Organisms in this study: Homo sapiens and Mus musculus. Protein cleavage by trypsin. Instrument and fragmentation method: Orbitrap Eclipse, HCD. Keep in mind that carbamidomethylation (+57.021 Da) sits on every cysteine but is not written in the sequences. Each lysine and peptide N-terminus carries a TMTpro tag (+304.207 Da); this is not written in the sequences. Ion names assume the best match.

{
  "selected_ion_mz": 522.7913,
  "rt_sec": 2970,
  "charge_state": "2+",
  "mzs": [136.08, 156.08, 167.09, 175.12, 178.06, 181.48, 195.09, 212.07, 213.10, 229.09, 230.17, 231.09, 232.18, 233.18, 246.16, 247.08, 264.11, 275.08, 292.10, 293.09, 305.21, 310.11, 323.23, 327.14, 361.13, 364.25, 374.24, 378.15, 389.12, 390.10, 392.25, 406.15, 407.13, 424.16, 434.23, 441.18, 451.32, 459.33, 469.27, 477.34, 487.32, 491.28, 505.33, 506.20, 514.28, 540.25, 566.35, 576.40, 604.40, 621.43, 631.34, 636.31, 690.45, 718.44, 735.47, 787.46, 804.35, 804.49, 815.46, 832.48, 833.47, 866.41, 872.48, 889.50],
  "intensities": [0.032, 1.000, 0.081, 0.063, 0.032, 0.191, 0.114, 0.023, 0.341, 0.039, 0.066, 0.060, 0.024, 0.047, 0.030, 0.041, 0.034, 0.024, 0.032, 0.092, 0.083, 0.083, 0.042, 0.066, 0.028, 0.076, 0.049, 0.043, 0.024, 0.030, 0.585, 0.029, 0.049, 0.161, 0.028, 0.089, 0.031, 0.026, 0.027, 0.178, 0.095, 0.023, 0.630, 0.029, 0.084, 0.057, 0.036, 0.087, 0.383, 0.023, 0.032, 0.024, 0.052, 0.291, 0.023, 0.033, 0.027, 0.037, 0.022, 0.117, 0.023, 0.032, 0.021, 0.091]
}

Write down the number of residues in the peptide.
The peptide is 7 residues long.

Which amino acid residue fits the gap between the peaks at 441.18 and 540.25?
The match is valine (V): gap 99.07, residue mass 99.07.

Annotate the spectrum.
156.08: y1+
213.10: y2+
327.14: y3+
441.18: y4+
540.25: y5+
392.25: b1+
505.33: b2+
604.40: b3+
718.44: b4+
832.48: b5+
889.50: b6+
195.09: y2-H2O+
310.11: y3-NH3+
424.16: y4-NH3+
636.31: y6-NH3+
487.32: b2-H2O+
815.46: b5-NH3+
872.48: b6-NH3+
364.25: a1+
477.34: a2+
576.40: a3+
690.45: a4+
804.49: a5+
514.28: parent-NH3++
229.09: int(NN)
305.21: intact tag

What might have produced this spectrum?
SIVNNGH
P(correct): 99%
Could also be: none

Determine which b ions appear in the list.
b1, b2, b3, b4, b5 and b6.

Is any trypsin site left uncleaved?
None.

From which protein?
Carbonic anhydrase 2 (Ca2, P00920, Mus musculus), residues 58 to 64 (shared; other genes: 1).

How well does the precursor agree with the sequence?
Compared with the calculated m/z (522.7915), the error amounts to -0.4 ppm.